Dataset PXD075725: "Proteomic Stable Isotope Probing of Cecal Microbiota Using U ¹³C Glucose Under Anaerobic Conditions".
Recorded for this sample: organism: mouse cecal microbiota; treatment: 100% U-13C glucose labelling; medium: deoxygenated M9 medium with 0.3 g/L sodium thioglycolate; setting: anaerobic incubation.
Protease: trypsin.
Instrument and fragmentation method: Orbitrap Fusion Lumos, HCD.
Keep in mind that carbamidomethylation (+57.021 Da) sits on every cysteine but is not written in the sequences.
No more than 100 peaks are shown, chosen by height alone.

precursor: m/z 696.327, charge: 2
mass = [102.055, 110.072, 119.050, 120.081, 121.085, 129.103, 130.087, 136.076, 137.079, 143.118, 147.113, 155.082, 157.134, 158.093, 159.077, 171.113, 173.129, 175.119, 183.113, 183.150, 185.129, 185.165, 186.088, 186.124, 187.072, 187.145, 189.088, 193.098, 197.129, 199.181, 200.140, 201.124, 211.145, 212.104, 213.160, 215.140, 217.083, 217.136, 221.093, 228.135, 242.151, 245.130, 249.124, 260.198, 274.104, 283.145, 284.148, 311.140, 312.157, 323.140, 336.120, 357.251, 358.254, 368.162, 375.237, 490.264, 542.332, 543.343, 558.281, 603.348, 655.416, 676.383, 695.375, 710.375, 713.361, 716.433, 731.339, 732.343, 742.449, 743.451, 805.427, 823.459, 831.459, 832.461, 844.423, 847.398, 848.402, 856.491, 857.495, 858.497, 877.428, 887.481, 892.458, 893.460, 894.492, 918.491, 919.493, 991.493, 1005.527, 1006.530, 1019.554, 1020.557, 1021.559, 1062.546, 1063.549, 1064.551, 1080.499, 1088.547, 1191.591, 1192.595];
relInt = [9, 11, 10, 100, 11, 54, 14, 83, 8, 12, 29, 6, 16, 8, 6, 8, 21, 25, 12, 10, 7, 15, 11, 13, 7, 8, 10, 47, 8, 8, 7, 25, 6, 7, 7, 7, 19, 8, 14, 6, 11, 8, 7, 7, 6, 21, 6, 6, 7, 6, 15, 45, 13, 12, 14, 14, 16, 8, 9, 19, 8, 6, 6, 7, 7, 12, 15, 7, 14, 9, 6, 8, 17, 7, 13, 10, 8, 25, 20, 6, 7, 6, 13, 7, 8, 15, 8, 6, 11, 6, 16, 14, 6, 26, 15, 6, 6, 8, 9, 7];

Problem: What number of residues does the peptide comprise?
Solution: 11 amino acid residues.

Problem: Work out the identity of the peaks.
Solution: 175.12 [y1], 731.34 [y5], 844.42 [y6], 991.49 [y7], 1088.55 [y8], 217.08 [b2], 158.09 [y1-17], 189.09 [a2], 102.06 [imm E], 120.08 [imm F], 136.08 [imm Y], 121.09 [imm F 13C], 137.08 [imm Y 13C], 732.34 [y5 13C]

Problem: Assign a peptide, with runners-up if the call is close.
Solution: TDSPFLYEYTR (very strong, 99%)
Likely co-fragmented peptide: LSEGSSDIIDSLR, charge 2, m/z 696.35; its peaks: 201.12 [b2], 375.24 [y3], 490.26 [y4], 603.35 [y5], 716.43 [y6], 831.46 [y7], 918.49 [y8], 1005.53 [y9], 1062.55 [y10], 1191.59 [y11]